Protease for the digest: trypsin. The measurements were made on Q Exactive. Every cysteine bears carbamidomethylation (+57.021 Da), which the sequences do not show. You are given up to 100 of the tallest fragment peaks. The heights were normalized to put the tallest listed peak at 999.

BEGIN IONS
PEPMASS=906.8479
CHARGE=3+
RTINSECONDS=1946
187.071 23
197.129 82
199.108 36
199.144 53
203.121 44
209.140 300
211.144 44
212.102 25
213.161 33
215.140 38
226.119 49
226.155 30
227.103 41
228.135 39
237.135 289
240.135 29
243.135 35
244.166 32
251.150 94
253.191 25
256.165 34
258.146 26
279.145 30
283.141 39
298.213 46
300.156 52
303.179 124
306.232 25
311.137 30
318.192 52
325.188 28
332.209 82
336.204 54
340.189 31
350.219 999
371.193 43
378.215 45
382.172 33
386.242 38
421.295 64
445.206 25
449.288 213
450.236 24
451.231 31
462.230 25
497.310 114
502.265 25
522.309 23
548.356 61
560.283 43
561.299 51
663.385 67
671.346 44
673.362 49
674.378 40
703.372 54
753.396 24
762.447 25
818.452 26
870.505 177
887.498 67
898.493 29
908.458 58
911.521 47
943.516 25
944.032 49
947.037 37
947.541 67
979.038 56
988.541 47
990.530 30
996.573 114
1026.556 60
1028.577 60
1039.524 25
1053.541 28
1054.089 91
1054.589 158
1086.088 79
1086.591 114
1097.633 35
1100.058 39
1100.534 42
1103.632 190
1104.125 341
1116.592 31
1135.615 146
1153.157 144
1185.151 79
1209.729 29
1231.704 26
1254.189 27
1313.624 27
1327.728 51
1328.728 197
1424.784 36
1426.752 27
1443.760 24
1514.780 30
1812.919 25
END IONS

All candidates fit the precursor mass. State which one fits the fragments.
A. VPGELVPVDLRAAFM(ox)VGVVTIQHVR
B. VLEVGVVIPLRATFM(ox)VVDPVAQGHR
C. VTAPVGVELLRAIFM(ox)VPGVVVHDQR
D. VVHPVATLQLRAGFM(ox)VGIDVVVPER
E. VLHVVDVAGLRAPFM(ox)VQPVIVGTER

Choose E, VLHVVDVAGLRAPFM(ox)VQPVIVGTER. Count of matched b and y ions: 1 for A, 2 for B, 3 for C, 3 for D and 17 for E.

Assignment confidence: 99%
Annotation: {"b2": 213.16, "internal VAG": 228.14, "internal VGT-H2O": 240.14, "internal VGT": 258.15, "internal VQP": 325.19, "b3-H2O": 332.21, "internal HVV": 336.20, "b3": 350.22, "a4": 421.30, "y4-NH3": 445.21, "b4": 449.29, "internal HVVD": 451.23, "y4": 462.23, "b5": 548.36, "y5": 561.30, "b6": 663.39, "y6": 674.38, "b7": 762.45, "y8": 870.51, "y17-CH4SO++": 911.52, "y17++": 943.52, "y18-CH4SO++": 947.04, "y18-CH4SO++ iso1": 947.54, "y18++": 979.04, "y19-CH4SO++": 996.57, "y19++": 1028.58, "y20-CH4SO++": 1054.09, "y20-CH4SO++ iso1": 1054.59, "y20++": 1086.09, "y20++ iso1": 1086.59, "y10": 1097.63, "y21++": 1135.62, "y22-CH4SO++": 1153.16, "y22++": 1185.15, "y13-CH4SO": 1424.78}